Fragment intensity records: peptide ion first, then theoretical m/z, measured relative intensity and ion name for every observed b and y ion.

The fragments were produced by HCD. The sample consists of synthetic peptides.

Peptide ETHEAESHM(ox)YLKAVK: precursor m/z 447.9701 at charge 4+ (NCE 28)
'364.867': 100 <y9^3+>
'520.261': 92 <y13^3+>
'147.113': 60 <y1>
'317.218': 59 <y3>
'546.797': 50 <y9^2+>
'445.313': 45 <y4>
'548.256': 44 <b14^3+>
'503.281': 37 <y8^2+>
'335.857': 32 <y8^3+>
'434.752': 26 <y7^2+>
'553.943': 25 <y14^3+>
'246.181': 18 <y2>
'431.560': 17 <y11^3+>
'616.238': 14 <b10^2+>
'611.318': 13 <y10^2+>
'697.279': 13 <b6>
'231.098': 12 <b2>
'721.461': 12 <y6>
'711.358': 11 <y12^2+>
'368.156': 10 <b3>
'534.706': 10 <b9^2+>
'568.236': 10 <b5>
'646.837': 10 <y11^2+>
'223.160': 9 <y4^2+>
'159.113': 8 <y3^2+>
'497.199': 8 <b4>
'474.575': 6 <y12^3+>
'515.233': 6 <b13^3+>
'558.397': 6 <y5>
'868.496': 6 <y7>
'361.234': 5 <y6^2+>
'461.188': 5 <b8^2+>
'672.780': 5 <b11^2+>

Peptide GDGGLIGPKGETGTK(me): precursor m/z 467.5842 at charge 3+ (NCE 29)
'614.848': 100 <y13^2+>
'444.743': 57 <y9^2+>
'501.285': 50 <y10^2+>
'586.338': 20 <y12^2+>
'888.479': 17 <y9>
'173.056': 16 <b2>
'606.309': 14 <y6>
'557.827': 13 <y11^2+>
'416.232': 10 <y8^2+>
'831.457': 8 <y8>
'420.245': 6 <y4>
'734.404': 5 <y7>
'230.077': 4 <b3>
'161.128': 3 <y1>
'367.706': 3 <y7^2+>
'400.183': 2 <b5>
'672.362': 2 <y14^2+>
'1001.563': 2 <y10>

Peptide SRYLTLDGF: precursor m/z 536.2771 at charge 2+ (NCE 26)
'849.446': 100 <b7>
'906.468': 72 <b8>
'734.420': 71 <b6>
'223.108': 67 <y2>
'166.086': 62 <y1>
'621.336': 48 <b5>
'520.288': 38 <b4>
'338.135': 23 <y3>
'552.266': 8 <y5>
'244.140': 6 <b2>
'451.219': 6 <y4>
'453.738': 5 <b8^2+>
'425.227': 4 <b7^2+>
'407.204': 3 <b3>
'311.171': 2 <b5^2+>
'367.713': 2 <b6^2+>
'828.414': 2 <y7>

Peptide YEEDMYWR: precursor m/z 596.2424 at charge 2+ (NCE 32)
'899.372': 100 <y6>
'1028.414': 38 <y7>
'655.302': 35 <y4>
'770.329': 35 <y5>
'293.113': 33 <b2>
'524.262': 20 <y3>
'361.198': 13 <y2>
'175.119': 11 <y1>
'537.183': 3 <b4>
'422.156': 2 <b3>

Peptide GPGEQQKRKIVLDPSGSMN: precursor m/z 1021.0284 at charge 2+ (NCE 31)
'592.240': 100 <y6>
'1449.817': 65 <b13>
'725.412': 29 <b13^2+>
'955.002': 23 <b18^2+>
'707.266': 15 <y7>
'889.481': 12 <b17^2+>
'1334.790': 12 <b12>
'1221.706': 10 <b11>
'817.455': 8 <b15^2+>
'1122.638': 8 <b10>
'845.965': 6 <b16^2+>
'264.101': 4 <y2>
'667.899': 4 <b12^2+>
'820.351': 4 <y8>
'881.459': 4 <b8>
'1009.554': 4 <b9>
'469.204': 2 <b5>
'495.187': 2 <y5>
'850.959': 2 <y15^2+>

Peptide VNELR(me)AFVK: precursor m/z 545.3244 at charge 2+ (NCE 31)
'943.536': 100 <b8>
'844.468': 95 <b7>
'495.790': 92 <y8^2+>
'147.113': 79 <y1>
'876.530': 50 <y7>
'990.573': 45 <y8>
'246.181': 30 <y2>
'214.119': 28 <b2>
'747.488': 27 <y6>
'697.399': 17 <b6>
'343.161': 14 <b3>
'634.404': 13 <y5>
'438.769': 12 <y7^2+>
'422.737': 9 <b7^2+>
'626.362': 9 <b5>
'374.247': 8 <y6^2+>
'464.287': 7 <y4>
'349.203': 6 <b6^2+>
'393.250': 5 <y3>
'472.272': 3 <b8^2+>
'456.245': 2 <b4>

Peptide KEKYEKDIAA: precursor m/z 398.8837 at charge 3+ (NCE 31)
'461.237': 100 <b7^2+>
'161.092': 85 <y2>
'517.779': 34 <b8^2+>
'678.346': 31 <b5>
'921.468': 25 <b7>
'258.145': 22 <b2>
'403.724': 18 <b6^2+>
'553.298': 16 <b9^2+>
'386.240': 15 <b3>
'549.303': 15 <b4>
'806.441': 15 <b6>
'517.298': 10 <y5>
'469.253': 4 <y8^2+>
'809.404': 4 <y7>
'533.774': 3 <y9^2+>
'339.676': 1 <b5^2+>

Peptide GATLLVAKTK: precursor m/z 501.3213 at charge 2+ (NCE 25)
'546.361': 100 <y5>
'659.445': 93 <y6>
'437.292': 90 <y8^2+>
'230.114': 61 <b3>
'447.293': 48 <y4>
'343.198': 38 <b4>
'456.282': 25 <b5>
'772.529': 24 <y7>
'248.160': 19 <y2>
'386.768': 19 <y7^2+>
'376.255': 14 <y3>
'147.113': 10 <y1>
'555.350': 10 <b6>
'873.577': 10 <y8>
'129.066': 9 <b2>
'472.811': 8 <y9^2+>
'855.530': 6 <b9>
'330.226': 4 <y6^2+>
'626.387': 4 <b7>